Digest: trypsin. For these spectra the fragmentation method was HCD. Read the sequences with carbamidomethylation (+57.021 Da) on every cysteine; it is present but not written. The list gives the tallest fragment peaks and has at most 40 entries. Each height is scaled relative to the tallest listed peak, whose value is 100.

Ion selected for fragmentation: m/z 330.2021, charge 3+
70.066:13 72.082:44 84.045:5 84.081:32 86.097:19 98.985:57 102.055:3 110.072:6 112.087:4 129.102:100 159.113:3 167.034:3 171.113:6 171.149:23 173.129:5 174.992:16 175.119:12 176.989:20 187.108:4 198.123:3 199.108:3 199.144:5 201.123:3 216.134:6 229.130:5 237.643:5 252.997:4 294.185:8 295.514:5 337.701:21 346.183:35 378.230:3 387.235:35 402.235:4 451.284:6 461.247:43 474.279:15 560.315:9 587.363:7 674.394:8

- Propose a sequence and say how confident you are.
  SKVSLKGNR (prob. 0.99)

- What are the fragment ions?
  y1 (175.119) | y3 (346.183) | y4 (474.279) | y4^2 (237.643) | y5 (587.363) | y5^2 (294.185) | y6 (674.394) | y6^2 (337.701) | y7^2 (387.235) | y8^2 (451.284) | b2 (216.134) | b4 (402.235) | y4-NH3^2 (229.130) | y7-H2O^2 (378.230) | b2-H2O (198.123) | b2-NH3 (199.108) | immonium V (72.082) | immonium K-NH3 (84.081) | immonium L/I (86.097) | immonium R-NH3 (112.087)

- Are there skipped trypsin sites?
  Count: 2. Location: after K2 and K6.

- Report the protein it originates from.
  Bcl-2-associated transcription factor 1 (BCLAF1, Q9NYF8), residues 440 to 448.

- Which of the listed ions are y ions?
  y1, y3, y4, y5, y6, y7 and y8.